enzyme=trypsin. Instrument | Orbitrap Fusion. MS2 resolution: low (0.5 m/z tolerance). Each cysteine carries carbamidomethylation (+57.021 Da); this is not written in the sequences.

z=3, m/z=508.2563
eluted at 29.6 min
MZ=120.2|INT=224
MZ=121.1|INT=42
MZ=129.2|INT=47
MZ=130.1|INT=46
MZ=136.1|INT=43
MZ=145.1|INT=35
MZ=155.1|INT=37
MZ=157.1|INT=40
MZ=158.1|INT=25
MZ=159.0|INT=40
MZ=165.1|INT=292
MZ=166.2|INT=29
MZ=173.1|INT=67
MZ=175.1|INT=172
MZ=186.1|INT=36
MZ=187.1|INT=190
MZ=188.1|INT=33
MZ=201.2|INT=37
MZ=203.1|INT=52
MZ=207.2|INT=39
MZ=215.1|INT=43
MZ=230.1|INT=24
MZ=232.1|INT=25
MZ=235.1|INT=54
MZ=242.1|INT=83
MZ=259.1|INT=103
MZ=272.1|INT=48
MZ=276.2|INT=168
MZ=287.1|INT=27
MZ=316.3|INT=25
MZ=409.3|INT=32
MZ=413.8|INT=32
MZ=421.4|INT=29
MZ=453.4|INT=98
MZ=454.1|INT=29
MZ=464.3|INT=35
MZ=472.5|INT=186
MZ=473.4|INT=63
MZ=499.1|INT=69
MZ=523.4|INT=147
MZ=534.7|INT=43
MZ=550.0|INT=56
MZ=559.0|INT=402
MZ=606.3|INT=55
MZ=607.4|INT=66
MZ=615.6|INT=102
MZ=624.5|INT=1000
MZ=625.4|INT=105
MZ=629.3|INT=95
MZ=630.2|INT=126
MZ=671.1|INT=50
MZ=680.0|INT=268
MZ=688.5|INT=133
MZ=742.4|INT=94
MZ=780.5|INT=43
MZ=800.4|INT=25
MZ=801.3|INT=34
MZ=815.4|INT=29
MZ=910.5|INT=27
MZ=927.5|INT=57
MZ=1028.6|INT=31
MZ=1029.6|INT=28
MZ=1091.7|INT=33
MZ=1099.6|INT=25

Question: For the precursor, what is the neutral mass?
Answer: 1521.747 Da; that is (m/z − 1.00728) times 3.

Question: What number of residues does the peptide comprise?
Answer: Length: 13 residues.

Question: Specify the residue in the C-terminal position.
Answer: Arginine, R.

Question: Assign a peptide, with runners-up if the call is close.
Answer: FQMATGQLSNNRR - high, 99%

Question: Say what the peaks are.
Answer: 120.2 -> Imm-F, 175.1 -> y1, 259.1 -> b2-NH3, 276.2 -> b2, 453.4 -> y12-H2O^3, 472.5 -> y8^2, 523.4 -> y9^2, 559.0 -> y10^2, 615.6 -> y11-H2O^2, 624.5 -> y11^2, 629.3 -> y5-NH3, 688.5 -> y12^2, 742.4 -> y6-NH3

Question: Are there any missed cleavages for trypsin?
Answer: The missed-cleavage count is 1, with no cut after R12.

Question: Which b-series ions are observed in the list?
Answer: b2.

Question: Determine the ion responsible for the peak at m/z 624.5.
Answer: The m/z 624.5 peak is y11^2, meaning the last 11 residues (MATGQLSNNRR), charge 2+.